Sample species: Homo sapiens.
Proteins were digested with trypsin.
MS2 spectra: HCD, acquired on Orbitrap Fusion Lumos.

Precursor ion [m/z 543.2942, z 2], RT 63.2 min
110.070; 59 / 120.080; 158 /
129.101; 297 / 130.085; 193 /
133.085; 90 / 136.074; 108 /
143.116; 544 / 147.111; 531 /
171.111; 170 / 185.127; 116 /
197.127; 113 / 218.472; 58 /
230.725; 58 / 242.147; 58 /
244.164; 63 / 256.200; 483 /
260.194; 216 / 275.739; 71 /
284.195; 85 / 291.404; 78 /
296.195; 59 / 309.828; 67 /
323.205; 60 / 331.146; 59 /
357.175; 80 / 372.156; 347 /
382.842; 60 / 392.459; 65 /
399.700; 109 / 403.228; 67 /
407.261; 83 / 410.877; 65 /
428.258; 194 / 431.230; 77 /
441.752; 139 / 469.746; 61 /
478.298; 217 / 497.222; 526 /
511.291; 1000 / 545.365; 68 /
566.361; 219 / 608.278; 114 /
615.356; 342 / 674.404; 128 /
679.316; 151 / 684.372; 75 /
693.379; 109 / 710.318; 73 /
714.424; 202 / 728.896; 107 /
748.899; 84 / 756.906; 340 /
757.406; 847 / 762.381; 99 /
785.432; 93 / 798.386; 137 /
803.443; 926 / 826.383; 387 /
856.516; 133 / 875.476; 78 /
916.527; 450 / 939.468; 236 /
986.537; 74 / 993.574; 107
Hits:
1) (pyro)-QLM(ox)VHAFIK: 99%
Mods: cyclisation to pyroglutamate on the N-terminus and oxidation on M3 | Molecular formula: C51H80N12O12S | Theoretical neutral mass: 1084.5739 Da | Precursor mass error: -0.1 ppm | Share of listed intensity explained: 40% | Backbone bonds with an ion: 7 of 8 | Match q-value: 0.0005 | Organism: Homo sapiens | Observed mass: 1084.574 Da | Order not shown by the fragments: Q1-L2
Peak assignments: imm. H 110.070, imm. F 120.080, y_1-H2O 129.101, y_1-NH3 130.085, y_1 147.111, a_2 197.127, y_2 260.194, b_3 372.156, y_3 407.261, y_7^2 431.230, y_4 478.298, precursor-CH4SO^2 511.291, b_5 608.278, y_5 615.356, b_6 679.316, y_6 714.424, b_7-CH4SO 762.381, a_7 798.386, b_7 826.383, b_8 939.468